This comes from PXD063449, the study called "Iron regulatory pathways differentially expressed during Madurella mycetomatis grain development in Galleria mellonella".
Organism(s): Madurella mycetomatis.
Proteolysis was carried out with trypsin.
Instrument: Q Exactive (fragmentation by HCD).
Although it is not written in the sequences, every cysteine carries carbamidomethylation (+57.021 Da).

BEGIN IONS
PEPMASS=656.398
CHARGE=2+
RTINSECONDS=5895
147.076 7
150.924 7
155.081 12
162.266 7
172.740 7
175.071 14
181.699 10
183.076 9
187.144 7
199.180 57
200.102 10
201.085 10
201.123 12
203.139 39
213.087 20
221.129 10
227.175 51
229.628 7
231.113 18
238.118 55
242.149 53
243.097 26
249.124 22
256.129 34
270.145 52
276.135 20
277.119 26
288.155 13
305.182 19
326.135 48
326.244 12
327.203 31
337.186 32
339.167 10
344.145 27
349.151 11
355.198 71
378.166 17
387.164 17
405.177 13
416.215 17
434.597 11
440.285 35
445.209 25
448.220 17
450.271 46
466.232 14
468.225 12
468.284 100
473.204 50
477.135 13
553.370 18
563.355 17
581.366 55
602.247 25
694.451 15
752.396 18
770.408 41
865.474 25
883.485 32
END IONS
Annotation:
270.145: b3-H2O
770.408: b8
203.139: y2
883.485: b9
865.474: b9-H2O
752.396: b8-H2O
416.215: b4
175.071: b2
288.155: b3
147.076: a2
Peptide call: SSLQPGTVLILLA - 99%
Molecular formula: C60H106N14O18; Bond coverage: 6 of 12; Protein match: 60S ribosomal protein L6 (MMYC01_200531, A0A175WGX5); Protein positions: 50-62; Protein's organism: Madurella mycetomatis; Precursor neutral mass: 1310.781 Da; Cleavage: one end was not made by the enzyme